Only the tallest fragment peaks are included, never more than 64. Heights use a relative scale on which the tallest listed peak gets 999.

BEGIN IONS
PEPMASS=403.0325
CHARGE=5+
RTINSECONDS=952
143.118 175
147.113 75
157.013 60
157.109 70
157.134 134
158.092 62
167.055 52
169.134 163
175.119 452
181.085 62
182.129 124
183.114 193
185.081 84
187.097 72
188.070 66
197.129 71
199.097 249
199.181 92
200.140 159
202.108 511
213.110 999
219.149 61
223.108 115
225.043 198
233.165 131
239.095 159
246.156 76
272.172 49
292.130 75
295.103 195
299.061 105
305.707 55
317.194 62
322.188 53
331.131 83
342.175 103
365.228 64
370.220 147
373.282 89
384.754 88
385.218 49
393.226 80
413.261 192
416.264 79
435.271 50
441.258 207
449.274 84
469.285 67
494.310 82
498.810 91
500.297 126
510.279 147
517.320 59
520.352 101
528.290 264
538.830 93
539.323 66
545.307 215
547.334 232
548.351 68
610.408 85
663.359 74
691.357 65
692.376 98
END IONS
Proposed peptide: RVGGASYQVPVEIRPARR, 0.99
Theoretical neutral mass: 2010.1235 Da; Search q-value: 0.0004; Species: Nitrospira moscoviensis
Fragment assignments: 157.109 = y(1)-H2O, 158.092 = y(1)-NH3, 175.119 = y(1), 365.228 = y(9)+++, 370.220 = b(4), 384.754 = y(6)++, 413.261 = a(5), 441.258 = b(5), 449.274 = y(7)++, 498.810 = y(8)++, 500.297 = a(6), 510.279 = b(6)-H2O, 528.290 = b(6), 547.334 = y(9)++, 663.359 = a(7), 691.357 = b(7)

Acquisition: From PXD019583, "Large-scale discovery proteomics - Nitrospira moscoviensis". Organism(s): Nitrospira moscoviensis. Conditions of this sample: strain: M-1; genome: NZ_CP011801.1; material: cells; medium: NOB mineral salts medium with nitrite; setting: membrane bioreactor, steady state; extract: membrane protein fraction (DDM solubilised). The peptides come from proteins digested with trypsin. The data come from Q Exactive.